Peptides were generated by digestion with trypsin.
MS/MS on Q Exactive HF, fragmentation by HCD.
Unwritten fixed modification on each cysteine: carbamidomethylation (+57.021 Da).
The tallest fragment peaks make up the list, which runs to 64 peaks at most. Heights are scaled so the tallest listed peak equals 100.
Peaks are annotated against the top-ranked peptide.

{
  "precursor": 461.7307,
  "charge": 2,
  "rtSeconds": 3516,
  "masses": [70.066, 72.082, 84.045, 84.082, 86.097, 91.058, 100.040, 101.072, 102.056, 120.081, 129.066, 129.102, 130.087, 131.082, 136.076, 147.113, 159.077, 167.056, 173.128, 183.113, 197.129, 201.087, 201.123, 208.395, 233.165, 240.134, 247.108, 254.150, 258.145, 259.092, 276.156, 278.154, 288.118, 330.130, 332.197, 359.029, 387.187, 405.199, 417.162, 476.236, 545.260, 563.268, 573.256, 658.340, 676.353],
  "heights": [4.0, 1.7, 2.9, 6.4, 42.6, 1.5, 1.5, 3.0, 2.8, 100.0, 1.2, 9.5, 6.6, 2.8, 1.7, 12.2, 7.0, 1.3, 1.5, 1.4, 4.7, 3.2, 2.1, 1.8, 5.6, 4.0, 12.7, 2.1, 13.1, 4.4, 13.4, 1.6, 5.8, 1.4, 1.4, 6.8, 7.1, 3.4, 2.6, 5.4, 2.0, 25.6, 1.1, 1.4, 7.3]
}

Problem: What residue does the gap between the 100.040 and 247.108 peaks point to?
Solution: The step is 147.068; phenylalanine (F) has residue mass 147.068 and matches it.

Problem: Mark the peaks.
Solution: imm E-18 = 84.045 | imm K-17 = 84.082 | imm L/I = 86.097 | b1 = 100.040 | imm E = 102.056 | imm F = 120.081 | y1-18 = 129.102 | y1-17 = 130.087 | internal SA-28 = 131.082 | y1 = 147.113 | internal SA = 159.077 | internal LS-28 = 173.128 | internal LS-18 = 183.113 | internal AE = 201.087 | internal LS = 201.123 | b2 = 247.108 | y2-18 = 258.145 | internal EE = 259.092 | y2 = 276.156 | internal SAE = 288.118 | internal AEE = 330.130 | a3 = 332.197 | y3-18 = 387.187 | y3 = 405.199 | internal SAEE = 417.162 | y4 = 476.236 | y5-18 = 545.260 | y5 = 563.268 | y6-18 = 658.340 | y6 = 676.353

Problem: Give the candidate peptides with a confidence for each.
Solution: {"[Acetyl]-GFLSAEEK": "almost certain"}

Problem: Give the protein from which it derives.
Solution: Globin A1 (GLNA1, M3WVZ4), residues 2 to 9.

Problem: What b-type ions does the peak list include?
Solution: b1 and b2.

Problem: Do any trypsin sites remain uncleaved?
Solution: There are none.

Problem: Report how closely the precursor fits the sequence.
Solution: theoretical_mz=461.7295; error=+2.7 ppm.